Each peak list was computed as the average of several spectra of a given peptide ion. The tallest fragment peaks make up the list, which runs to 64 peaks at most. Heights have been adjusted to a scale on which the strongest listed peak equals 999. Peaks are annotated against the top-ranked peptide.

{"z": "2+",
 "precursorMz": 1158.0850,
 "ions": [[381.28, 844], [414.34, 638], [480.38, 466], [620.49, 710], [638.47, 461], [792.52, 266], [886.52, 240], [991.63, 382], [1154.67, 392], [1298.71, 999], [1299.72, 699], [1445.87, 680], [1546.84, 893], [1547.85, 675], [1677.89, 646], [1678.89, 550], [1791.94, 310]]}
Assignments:
- y4, 414.34
- y9, 991.63
- y10, 1154.67
- y12, 1298.71
- y13, 1445.87
- y14, 1546.84
- y15, 1677.89
- b7, 638.47
- b7-H2O, 620.49
- y12+i, 1299.72
- y14+i, 1547.85
- y15+i, 1678.89
Candidates:
- VGTPVALMTFGSYAEFTEVPAK - very likely
Chemical formula: C107H163N23O32S; Theoretical neutral mass: 2314.1555 Da; Matched intensity: 78%; Bonds covered: 7 of 21; Order not fixed by the main ion series: V1-L7, G11-S12, A14-E18, V19-K22

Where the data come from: Sample: Zea mays. Peptide fragmentation: HCD. Fragment m/z values are accurate only to about 0.5.